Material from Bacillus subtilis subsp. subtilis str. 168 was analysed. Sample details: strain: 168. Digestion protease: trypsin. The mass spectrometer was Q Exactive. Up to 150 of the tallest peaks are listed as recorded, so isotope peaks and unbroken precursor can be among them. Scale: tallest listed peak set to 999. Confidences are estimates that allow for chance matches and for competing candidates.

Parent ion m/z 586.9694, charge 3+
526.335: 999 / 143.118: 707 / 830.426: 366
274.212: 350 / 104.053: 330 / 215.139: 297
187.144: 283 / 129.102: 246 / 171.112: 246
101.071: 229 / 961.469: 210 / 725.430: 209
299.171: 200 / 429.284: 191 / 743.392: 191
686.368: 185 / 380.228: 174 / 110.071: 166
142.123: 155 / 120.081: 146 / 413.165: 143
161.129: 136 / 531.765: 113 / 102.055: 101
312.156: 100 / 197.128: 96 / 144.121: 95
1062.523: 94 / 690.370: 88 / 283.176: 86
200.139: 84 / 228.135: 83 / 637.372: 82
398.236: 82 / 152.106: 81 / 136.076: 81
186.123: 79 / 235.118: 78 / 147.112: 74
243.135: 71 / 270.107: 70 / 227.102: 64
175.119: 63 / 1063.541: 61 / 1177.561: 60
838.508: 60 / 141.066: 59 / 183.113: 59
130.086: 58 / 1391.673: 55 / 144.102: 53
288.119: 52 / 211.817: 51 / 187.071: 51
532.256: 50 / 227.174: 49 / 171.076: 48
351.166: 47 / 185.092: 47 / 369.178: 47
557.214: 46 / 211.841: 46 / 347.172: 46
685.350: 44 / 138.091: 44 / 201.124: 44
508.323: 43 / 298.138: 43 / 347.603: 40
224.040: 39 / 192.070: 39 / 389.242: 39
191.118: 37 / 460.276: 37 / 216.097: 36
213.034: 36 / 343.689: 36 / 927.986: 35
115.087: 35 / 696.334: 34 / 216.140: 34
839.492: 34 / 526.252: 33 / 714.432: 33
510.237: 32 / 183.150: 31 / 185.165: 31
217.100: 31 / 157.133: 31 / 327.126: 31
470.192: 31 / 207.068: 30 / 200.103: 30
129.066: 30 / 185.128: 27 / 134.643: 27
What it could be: none found